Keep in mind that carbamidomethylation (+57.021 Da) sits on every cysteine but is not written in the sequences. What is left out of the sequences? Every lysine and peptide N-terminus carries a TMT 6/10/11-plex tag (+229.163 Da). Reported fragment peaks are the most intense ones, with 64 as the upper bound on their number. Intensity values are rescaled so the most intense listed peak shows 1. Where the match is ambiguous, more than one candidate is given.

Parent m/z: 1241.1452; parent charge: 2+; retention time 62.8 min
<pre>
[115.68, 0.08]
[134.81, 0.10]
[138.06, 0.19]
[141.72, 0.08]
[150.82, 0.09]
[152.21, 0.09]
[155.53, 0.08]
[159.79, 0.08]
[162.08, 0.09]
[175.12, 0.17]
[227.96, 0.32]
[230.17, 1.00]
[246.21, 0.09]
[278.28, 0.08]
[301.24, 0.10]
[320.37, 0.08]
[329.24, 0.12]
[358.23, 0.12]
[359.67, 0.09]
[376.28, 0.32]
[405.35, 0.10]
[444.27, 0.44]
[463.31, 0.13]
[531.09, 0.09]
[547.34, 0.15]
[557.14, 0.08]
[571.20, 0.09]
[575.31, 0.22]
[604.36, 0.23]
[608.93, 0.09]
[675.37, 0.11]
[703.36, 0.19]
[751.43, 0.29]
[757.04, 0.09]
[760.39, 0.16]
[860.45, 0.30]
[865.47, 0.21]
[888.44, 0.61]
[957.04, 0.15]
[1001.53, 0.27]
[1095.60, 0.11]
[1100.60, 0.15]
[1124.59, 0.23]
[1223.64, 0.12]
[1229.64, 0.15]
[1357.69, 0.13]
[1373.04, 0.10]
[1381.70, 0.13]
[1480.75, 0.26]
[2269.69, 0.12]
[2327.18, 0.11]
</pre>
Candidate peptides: {"VDMQGQIVEQGTTNFGGNK": 0.99}
Elemental formula: C100[13C]8H175N27[15N]2O35S | Precursor error: +0.9 ppm | Share of listed intensity explained: 64% | Bonds covered: 15 of 18 | From protein: Protein hu-li tai shao (hts, Q02645) | Protein's organism: Drosophila melanogaster | Observed mass: 2480.276 Da | Residues the ladder does not order: G11-T13, G17-N18
Identified fragments: whole tag (230.17); a_1 (301.24); b_1 (329.24); y_1 (376.28); b_2 (444.27); y_3 (547.34); b_3 (575.31); y_4 (604.36); a_4 (675.37); b_4 (703.36); y_5 (751.43); b_5 (760.39); a_6 (860.45); y_6 (865.47); b_6 (888.44); b_7 (1001.53); b_8 (1100.60); y_9 (1124.59); b_9 (1229.64); b_10 (1357.69); y_11 (1381.70); y_12 (1480.75)

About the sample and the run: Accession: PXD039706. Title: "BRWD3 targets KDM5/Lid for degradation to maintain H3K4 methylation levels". The specimen is from Drosophila melanogaster. Conditions of this sample: material: embryos; time: 18-24 h after egg laying; extract: anti-HA immunoprecipitation; mixed conditions: BRWD3-HA IP and Oregon-R control IP, 3 replicates each. The proteins had been digested by trypsin. Mass spectrometer: Orbitrap Fusion. Fragmentation method: HCD.